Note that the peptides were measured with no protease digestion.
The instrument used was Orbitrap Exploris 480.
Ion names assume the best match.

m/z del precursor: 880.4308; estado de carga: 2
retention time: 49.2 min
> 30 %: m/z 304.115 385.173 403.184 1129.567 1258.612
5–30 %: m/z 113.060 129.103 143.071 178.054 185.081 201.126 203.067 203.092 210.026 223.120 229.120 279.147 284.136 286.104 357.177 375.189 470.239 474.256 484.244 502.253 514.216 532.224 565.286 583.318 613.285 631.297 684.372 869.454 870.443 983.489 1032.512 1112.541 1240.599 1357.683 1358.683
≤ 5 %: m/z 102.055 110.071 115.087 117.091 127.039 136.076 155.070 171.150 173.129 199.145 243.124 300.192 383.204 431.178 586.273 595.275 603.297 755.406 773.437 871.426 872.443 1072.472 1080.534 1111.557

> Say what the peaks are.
[(102.055, "Imm-E"), (110.071, "Imm-H"), (136.076, "Imm-Y"), (171.150, "VV-CO internal"), (199.145, "VV internal"), (203.067, "b2"), (229.120, "VE internal"), (284.136, "y2"), (286.104, "b3-H2O"), (300.192, "TVV internal"), (304.115, "b3"), (375.189, "a4"), (383.204, "y3"), (385.173, "b4-H2O"), (403.184, "b4"), (470.239, "y4"), (474.256, "a5"), (484.244, "b5-H2O"), (502.253, "b5"), (565.286, "y10++"), (583.318, "y5"), (603.297, "a6"), (613.285, "b6-H2O"), (631.297, "b6"), (684.372, "y6"), (755.406, "y7"), (869.454, "y8"), (871.426, "parent-H2O++"), (1032.512, "y9"), (1111.557, "y10-H2O"), (1112.541, "y10-NH3"), (1129.567, "y10"), (1240.599, "y11-H2O"), (1258.612, "y11"), (1357.683, "y12"), (1358.683, "y12 isotope")]

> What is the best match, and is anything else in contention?
SDTVVEPYNATLSVHQ [firm, 99%]

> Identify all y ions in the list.
y2, y3, y4, y5, y6, y7, y8, y9, y10, y11 and y12.